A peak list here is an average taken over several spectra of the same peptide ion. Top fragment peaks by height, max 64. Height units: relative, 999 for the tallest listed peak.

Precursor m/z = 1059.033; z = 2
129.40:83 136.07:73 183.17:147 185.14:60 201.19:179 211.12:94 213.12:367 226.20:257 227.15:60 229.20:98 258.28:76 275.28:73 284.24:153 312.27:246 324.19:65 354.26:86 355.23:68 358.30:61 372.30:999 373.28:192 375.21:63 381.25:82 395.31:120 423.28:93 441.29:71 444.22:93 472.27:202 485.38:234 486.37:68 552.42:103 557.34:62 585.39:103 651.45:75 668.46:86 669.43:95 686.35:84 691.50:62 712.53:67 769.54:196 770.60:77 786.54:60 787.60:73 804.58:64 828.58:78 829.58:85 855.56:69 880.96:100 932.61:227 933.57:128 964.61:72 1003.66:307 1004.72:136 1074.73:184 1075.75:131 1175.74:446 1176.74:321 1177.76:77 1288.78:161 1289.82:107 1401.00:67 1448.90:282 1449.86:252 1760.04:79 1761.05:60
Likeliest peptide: EVEPDVC[+57.0215]ITAAYGNILPQK, 0.99
Modifications: carbamidomethylation on C7
Explained intensity: 64%
Bonds covered: 13 of 18
Residues the ladder does not order: E1-V2, P4-V6, N14-I15, Q18-K19
Interpreted peaks:
129.40 83 ?
136.07 73 imm Y
183.17 147 ?
185.14 60 ?
201.19 179 a2
211.12 94 b2-H2O
213.12 367 ?
226.20 257 ?
227.15 60 ?
229.20 98 b2
258.28 76 y2-NH3
275.28 73 y2
284.24 153 ?
312.27 246 ?
324.19 65 ?
354.26 86 y3-H2O
355.23 68 ?
358.30 61 b3
372.30 999 y3
373.28 192 y3 isotope
375.21 63 ?
381.25 82 ?
395.31 120 ?
423.28 93 ?
441.29 71 ?
444.22 93 ?
472.27 202 ?
485.38 234 y4
486.37 68 y4 isotope
552.42 103 b5-H2O
557.34 62 ?
585.39 103 ?
651.45 75 b6-H2O
668.46 86 ?
669.43 95 b6
686.35 84 ?
691.50 62 ?
712.53 67 y6
769.54 196 y7
770.60 77 y7 isotope
786.54 60 ?
787.60 73 ?
804.58 64 ?
828.58 78 ?
829.58 85 b7
855.56 69 ?
880.96 100 ?
932.61 227 y8
933.57 128 y8 isotope
964.61 72 ?
1003.66 307 y9
1004.72 136 y9 isotope
1074.73 184 y10
1075.75 131 y10 isotope
1175.74 446 y11
1176.74 321 y11 isotope
1177.76 77 ?
1288.78 161 y12
1289.82 107 y12 isotope
1401.00 67 ?
1448.90 282 y13
1449.86 252 y13 isotope
1760.04 79 y16
1761.05 60 y16 isotope

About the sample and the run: The specimen is from Zea mays. The fragmentation method was HCD. Fragment masses are of low resolution, good to about 0.5 m/z.